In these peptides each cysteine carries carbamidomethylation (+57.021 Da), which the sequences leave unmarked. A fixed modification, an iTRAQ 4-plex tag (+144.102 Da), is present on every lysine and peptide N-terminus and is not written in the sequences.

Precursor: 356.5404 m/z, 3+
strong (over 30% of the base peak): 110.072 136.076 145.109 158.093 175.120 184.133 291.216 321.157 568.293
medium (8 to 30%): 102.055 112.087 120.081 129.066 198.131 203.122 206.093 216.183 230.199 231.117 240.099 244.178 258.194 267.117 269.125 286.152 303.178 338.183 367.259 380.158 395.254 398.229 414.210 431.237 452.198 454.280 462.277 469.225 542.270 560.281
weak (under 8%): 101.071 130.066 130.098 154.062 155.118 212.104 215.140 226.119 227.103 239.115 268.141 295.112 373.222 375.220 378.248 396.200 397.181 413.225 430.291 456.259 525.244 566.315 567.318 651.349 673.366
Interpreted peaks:
Imm-Q	101.071
Imm-E	102.055
Imm-H	110.072
Imm-R-NH3	112.087
cleaved tag	145.109
y1-NH3	158.093
y1	175.120
b2²⁺	198.131
a1	230.199
b1	258.194
y2-NH3	286.152
y2	303.178
a2	367.259
b2	395.254
y3-H2O	413.225
y3-NH3	414.210
y3	431.237
y4-H2O	542.270
y4	560.281
y5	673.366
Peptide: LHLEQQR (very strong, 99%)
Modified residues: only the fixed ones
Calculated monoisotopic mass: 1066.6005 Da
Precursor error: -1.1 ppm
Explained intensity: 42%
Cleavages seen: 6 of 6
Protein: Cilia- and flagella-associated protein 58 (Cfap58, B2RW38)
Position in protein: 543-549
Observed mass: 1066.599 Da

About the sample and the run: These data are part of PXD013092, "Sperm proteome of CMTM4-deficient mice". Species sampled: Mus musculus. Recorded for this sample: material: sperm; itraq mix: Cmtm4 knockout and wild type. Digested with trypsin. Instrument for these spectra: Q Exactive.